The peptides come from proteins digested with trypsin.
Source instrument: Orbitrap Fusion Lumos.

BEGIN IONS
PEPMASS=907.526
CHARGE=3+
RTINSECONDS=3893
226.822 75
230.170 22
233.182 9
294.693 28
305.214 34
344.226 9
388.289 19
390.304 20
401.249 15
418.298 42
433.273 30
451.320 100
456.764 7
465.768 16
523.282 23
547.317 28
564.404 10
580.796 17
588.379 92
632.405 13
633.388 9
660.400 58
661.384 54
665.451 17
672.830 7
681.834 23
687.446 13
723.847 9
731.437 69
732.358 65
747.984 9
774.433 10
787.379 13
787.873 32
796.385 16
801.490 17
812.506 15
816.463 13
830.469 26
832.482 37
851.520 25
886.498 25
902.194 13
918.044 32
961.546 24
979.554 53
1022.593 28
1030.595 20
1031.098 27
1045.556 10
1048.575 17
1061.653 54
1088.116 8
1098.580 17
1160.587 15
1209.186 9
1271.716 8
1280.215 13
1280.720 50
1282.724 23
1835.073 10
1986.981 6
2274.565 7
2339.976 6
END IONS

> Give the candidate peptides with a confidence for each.
[TMTpro]-IENPQPDEK[TMTpro]PLGETLK[TMTpro], 99%

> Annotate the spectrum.
m/z 305.21: tag ion
m/z 390.30: a1
m/z 418.30: b1
m/z 451.32: y1
m/z 564.40: y2
m/z 633.39: a3
m/z 661.38: b3
m/z 665.45: y3
m/z 774.43: PDEK[TMTpro] internal
m/z 830.47: b9++
m/z 851.52: y5
m/z 886.50: b5
m/z 918.04: y11++
m/z 1030.60: y13++
m/z 1031.10: y13++ iso1
m/z 1061.65: y7
m/z 1098.58: b7
m/z 1835.07: y11

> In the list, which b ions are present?
b1, b3, b5, b7 and b9.

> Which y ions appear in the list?
y1, y2, y3, y5, y7, y11 and y13.

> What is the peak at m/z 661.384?
The ion b3 gives the peak at m/z 661.384; it corresponds to the first 3 residues (IEN), charge 1+.

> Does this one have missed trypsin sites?
Missed cleavages: none.